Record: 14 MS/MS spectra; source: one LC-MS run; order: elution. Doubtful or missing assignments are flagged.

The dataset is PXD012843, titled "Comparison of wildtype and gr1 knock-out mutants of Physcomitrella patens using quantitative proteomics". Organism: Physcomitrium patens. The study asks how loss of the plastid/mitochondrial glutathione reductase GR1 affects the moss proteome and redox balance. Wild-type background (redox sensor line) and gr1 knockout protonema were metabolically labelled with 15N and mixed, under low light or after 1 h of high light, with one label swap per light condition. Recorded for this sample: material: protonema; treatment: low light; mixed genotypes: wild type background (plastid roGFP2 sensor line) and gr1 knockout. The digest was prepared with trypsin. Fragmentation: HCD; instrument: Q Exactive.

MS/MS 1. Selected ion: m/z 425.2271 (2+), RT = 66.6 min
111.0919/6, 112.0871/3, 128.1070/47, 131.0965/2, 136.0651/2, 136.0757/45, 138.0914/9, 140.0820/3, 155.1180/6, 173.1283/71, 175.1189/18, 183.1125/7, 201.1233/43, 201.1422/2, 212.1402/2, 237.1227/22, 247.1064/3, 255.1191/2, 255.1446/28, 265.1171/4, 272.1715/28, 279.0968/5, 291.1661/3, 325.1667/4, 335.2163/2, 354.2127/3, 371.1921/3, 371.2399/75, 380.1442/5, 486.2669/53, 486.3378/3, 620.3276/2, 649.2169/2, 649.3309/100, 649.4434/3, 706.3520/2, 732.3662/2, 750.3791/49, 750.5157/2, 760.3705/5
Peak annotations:
- immonium R-NH3, 112.0871
- immonium Y, 136.0757
- a2, 173.1283
- y1, 175.1189
- b2-H2O, 183.1125
- b2, 201.1233
- internal-TY-CO, 237.1227
- internal-TY-H2O, 247.1064
- y2-NH3, 255.1446
- internal-TY, 265.1171
- y2, 272.1715
- internal-YD, 279.0968
- y5++, 325.1667
- y3-NH3, 354.2127
- y3, 371.2399
- internal-TYD, 380.1442
- y4, 486.2669
- y5, 649.3309
- y6-H2O, 732.3662
- y6, 750.3791
Proposed sequence: VTYDVPR
Estimated probability: 99%

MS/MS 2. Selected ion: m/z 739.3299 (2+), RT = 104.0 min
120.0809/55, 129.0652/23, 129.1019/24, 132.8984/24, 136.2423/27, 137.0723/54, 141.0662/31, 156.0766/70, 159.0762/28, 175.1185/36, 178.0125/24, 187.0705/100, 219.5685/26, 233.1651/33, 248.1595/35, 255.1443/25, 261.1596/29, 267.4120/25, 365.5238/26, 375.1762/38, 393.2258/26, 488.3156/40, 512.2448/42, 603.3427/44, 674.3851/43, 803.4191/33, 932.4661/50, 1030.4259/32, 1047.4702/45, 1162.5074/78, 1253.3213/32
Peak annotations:
- b2, 129.0652
- y1, 175.1185
- y4, 488.3156
- y5, 603.3427
- y6, 674.3851
- y7, 803.4191
- y8, 932.4661
- y10, 1162.5074
Proposed sequence: GAGEDDEEADSLLR as its M+1 isotope
Estimated probability: 99%

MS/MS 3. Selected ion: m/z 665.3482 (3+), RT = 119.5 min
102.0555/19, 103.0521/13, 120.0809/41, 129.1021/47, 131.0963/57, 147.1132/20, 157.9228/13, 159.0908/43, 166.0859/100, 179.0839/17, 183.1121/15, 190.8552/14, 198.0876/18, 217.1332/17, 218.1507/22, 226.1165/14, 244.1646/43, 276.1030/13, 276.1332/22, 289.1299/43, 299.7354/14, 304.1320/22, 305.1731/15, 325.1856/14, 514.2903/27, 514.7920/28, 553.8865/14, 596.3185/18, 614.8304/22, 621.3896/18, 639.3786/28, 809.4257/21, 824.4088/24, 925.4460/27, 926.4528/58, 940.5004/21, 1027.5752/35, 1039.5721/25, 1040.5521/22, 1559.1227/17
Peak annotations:
- immonium E, 102.0555
- immonium F, 120.0809
- y1-H2O, 129.1021
- y1, 147.1132
- b2-CH4SO, 183.1121
- y2, 218.1507
- internal-M(ox)GA, 276.1030
- a3, 276.1332
- b3, 304.1320
- y9++, 514.2903
- y9++ isotope, 514.7920
- y12++, 614.8304
- y15++, 809.4257
- y9, 1027.5752
Proposed sequence: VM(ox)GAFLEGGSPDENKLIAK as its M+2 isotope
Estimated probability: 90%

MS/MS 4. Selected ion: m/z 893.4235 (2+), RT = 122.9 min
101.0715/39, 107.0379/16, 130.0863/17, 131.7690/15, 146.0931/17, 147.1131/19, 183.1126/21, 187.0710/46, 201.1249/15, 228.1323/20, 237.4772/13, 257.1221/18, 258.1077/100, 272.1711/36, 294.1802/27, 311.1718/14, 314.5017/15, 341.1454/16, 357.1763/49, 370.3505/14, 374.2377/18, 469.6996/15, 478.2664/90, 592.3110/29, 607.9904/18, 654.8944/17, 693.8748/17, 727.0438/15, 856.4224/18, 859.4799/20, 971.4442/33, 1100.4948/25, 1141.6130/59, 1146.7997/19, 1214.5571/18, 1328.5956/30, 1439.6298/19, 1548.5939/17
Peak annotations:
- immonium Q, 101.0715
- y1-NH3, 130.0863
- y1, 147.1131
- b2-H2O, 183.1126
- b2, 201.1249
- y2, 294.1802
- b3-H2O, 311.1718
- internal-QDL, 357.1763
- y4, 478.2664
- y5, 592.3110
- y7, 856.4224
- y8, 971.4442
- y9, 1100.4948
- y11, 1328.5956
- y12-NH3, 1439.6298
Proposed sequence: VTQQDLEDTYNPSFK as its M+1 isotope
Estimated probability: 99%

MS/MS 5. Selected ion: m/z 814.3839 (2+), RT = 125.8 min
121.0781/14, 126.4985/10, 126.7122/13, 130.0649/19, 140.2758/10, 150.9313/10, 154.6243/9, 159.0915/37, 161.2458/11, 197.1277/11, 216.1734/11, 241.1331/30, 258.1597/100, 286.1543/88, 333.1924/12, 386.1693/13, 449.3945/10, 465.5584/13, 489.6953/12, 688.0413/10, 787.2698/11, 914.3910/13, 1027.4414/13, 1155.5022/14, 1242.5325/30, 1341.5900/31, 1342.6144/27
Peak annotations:
- immonium W, 159.0915
- a2, 258.1597
- b2, 286.1543
- y2, 333.1924
- y9, 1027.4414
- y10, 1155.5022
- y11, 1242.5325
- y12, 1341.5900
Proposed sequence: WVVSQNSDYGGTWK as its M+1 isotope
Estimated probability: 90%

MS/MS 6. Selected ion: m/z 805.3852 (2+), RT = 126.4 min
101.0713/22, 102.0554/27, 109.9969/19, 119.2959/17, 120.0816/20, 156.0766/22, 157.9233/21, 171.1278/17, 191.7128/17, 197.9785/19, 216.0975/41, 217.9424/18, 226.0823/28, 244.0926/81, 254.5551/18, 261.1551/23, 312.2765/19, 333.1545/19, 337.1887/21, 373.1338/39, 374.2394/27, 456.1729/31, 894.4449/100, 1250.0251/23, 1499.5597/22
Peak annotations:
- immonium Q, 101.0713
- immonium E, 102.0554
- a2, 216.0975
- b2-H2O, 226.0823
- b2, 244.0926
- y2, 261.1551
- b3, 373.1338
- y3, 374.2394
- b4-H2O, 456.1729
- y7, 894.4449
Proposed sequence: NEETLQPEMYLNK as its M+1 isotope
Estimated probability: 90%

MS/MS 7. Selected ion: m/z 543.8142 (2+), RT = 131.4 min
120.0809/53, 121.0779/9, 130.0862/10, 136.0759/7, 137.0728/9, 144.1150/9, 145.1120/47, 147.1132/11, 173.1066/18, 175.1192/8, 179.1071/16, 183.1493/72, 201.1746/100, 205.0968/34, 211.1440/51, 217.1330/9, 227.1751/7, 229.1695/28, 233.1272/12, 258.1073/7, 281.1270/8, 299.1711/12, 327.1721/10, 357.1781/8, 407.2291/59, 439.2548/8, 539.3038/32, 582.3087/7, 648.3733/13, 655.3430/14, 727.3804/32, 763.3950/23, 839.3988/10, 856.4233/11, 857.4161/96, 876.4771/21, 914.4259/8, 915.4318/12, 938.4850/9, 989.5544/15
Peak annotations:
- y1-NH3, 130.0862
- immonium Y, 136.0759
- y1, 147.1132
- a2, 183.1493
- b2, 211.1440
- internal-LDAG, 357.1781
- y3, 407.2291
- b4, 439.2548
- y6, 648.3733
- y7, 763.3950
- y8, 876.4771
- y9, 989.5544
Proposed sequence: PLLDAGIPYK
Estimated probability: 99%

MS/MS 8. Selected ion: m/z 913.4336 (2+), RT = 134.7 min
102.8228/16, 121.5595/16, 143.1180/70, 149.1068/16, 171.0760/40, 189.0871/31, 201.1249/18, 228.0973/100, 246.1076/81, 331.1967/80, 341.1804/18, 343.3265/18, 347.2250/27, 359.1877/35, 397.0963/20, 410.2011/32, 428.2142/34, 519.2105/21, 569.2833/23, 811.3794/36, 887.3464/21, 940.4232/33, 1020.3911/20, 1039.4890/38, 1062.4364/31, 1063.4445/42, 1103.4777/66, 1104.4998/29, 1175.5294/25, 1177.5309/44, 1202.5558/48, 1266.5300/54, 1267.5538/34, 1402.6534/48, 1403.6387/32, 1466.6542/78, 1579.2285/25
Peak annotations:
- b2-H2O, 171.0760
- b2, 189.0871
- b3-H2O, 228.0973
- b3, 246.1076
- a4, 331.1967
- b4-H2O, 341.1804
- y3, 347.2250
- b4, 359.1877
- b5-H2O, 428.2142
- y7, 811.3794
- y8, 940.4232
- y9-CH4SO, 1039.4890
- y9, 1103.4777
- y10, 1266.5300
- y12-CH4SO, 1402.6534
- y12, 1466.6542
Proposed sequence: STGISLYYEM(ox)TSESLK as its M+1 isotope
Estimated probability: 90%

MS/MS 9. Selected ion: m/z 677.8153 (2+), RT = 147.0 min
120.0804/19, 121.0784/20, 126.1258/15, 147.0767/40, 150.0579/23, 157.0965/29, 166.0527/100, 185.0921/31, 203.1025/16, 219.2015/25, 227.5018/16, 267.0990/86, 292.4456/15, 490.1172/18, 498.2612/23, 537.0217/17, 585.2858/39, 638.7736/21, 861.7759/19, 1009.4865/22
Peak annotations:
- immonium F, 120.0804
- a2, 157.0965
- y1, 166.0527
- b2, 185.0921
- y2-CH4SO, 203.1025
- y2, 267.0990
- b6, 585.2858
Proposed sequence: SPTGEIIFGGETM(ox)
Estimated probability: 80%
Not ruled out: anything else (prob. 20%)

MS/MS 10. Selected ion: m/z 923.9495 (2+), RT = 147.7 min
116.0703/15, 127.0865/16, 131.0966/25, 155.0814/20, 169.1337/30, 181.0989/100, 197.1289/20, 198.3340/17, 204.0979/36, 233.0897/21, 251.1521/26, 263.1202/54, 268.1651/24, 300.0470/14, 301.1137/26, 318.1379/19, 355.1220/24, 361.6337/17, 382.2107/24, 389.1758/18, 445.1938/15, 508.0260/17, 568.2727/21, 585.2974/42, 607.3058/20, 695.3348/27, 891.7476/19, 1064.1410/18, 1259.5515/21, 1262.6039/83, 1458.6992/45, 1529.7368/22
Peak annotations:
- a2, 127.0865
- b2, 155.0814
- internal-PV-CO, 169.1337
- internal-PV, 197.1289
- y2, 204.0979
- b3, 268.1651
- y3-NH3, 301.1137
- y3, 318.1379
- y4, 389.1758
- y6-NH3, 568.2727
- y6, 585.2974
- b6-NH3, 607.3058
- b12, 1262.6039
- b14, 1458.6992
- b15, 1529.7368
Proposed sequence: GPLENLSDHLADPVANNA
Estimated probability: 90%

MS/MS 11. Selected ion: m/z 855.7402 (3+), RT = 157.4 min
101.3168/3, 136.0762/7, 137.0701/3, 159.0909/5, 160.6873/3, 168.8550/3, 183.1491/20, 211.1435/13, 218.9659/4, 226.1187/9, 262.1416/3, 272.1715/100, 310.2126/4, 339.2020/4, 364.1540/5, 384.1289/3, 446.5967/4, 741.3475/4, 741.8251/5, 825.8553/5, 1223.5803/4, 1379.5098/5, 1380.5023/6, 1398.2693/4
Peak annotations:
- immonium Y, 136.0762
- internal-PI-CO, 183.1491
- internal-PI, 211.1435
- b3, 226.1187
- y2, 272.1715
- internal-PIV, 310.2126
- b4, 339.2020
- y15++, 825.8553
Proposed sequence: GAPIVAEYLGGAVTC(cam)DAYHMTDPR as its M+1 isotope
Estimated probability: 60%
Not ruled out: anything else (prob. 40%)

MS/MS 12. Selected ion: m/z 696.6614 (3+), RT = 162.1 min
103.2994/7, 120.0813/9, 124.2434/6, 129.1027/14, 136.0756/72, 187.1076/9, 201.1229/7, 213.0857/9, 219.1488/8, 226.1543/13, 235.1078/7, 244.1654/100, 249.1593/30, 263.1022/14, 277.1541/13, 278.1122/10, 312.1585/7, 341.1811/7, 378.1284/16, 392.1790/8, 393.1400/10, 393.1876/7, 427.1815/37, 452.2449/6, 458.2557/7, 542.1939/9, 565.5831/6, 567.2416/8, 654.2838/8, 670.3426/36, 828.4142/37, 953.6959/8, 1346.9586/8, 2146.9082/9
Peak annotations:
- immonium F, 120.0813
- y1-H2O, 129.1027
- immonium Y, 136.0756
- internal-PD, 213.0857
- y2-H2O, 226.1543
- internal-DF-CO, 235.1078
- y2, 244.1654
- a2, 249.1593
- internal-DF, 263.1022
- b2, 277.1541
- internal-YN, 278.1122
- y3-H2O, 341.1811
- internal-DFD, 378.1284
- b3, 392.1790
- internal-YND, 393.1400
- internal-PDVD, 427.1815
- y4, 458.2557
- b5, 654.2838
- y6, 670.3426
- y8, 828.4142
Proposed sequence: IYDFDVYNDLGTPDVDPK as its M+2 isotope
Estimated probability: 85%
Not ruled out: IYDFDVYN(deam)DLGTPDVDPK as its M+1 isotope (prob. 5%)
A deamidated peptide is hard to tell from a heavier isotope of the unmodified one.

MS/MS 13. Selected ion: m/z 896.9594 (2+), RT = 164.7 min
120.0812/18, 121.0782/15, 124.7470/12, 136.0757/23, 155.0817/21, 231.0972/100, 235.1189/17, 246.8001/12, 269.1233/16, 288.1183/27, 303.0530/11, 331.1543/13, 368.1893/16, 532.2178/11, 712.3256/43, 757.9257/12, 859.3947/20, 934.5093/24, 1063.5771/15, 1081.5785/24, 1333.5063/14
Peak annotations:
- immonium F, 120.0812
- immonium Y, 136.0757
- internal-PG, 155.0817
- y2, 231.0972
- b2, 235.1189
- internal-PGN, 269.1233
- y3, 288.1183
- b3-H2O, 331.1543
- internal-PGNV, 368.1893
- y8, 712.3256
- y9, 859.3947
- b8, 934.5093
- b9-H2O, 1063.5771
- b9, 1081.5785
Proposed sequence: HPNIPYIVFPGNVGGPD
Estimated probability: 90%

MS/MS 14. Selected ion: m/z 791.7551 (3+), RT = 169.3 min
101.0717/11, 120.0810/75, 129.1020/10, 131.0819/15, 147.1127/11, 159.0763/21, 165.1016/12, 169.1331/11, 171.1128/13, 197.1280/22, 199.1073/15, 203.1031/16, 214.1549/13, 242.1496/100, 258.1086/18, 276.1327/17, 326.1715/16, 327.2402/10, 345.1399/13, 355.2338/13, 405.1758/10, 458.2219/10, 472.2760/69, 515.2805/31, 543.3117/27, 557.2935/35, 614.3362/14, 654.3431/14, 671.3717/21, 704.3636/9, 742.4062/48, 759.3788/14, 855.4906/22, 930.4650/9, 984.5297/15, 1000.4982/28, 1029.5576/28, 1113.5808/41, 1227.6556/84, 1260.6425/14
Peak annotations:
- immonium Q, 101.0717
- immonium F, 120.0810
- y1-H2O, 129.1020
- a2, 131.0819
- y1, 147.1127
- b2, 159.0763
- internal-PV-CO, 169.1331
- internal-PV, 197.1280
- internal-QE, 258.1086
- internal-FQ, 276.1327
- internal-PVE, 326.1715
- b4, 345.1399
- internal-FQE, 405.1758
- b5, 458.2219
- y4, 472.2760
- y5, 543.3117
- b6, 557.2935
- y6-NH3, 654.3431
- y6, 671.3717
- y7, 742.4062
- b14++, 759.3788
- y8, 855.4906
- y9, 984.5297
- b10, 1000.4982
- b11, 1113.5808
- b12, 1260.6425
Proposed sequence: SAADLVKDEALFQELAQAPVEK as its M+1 isotope
Estimated probability: 99%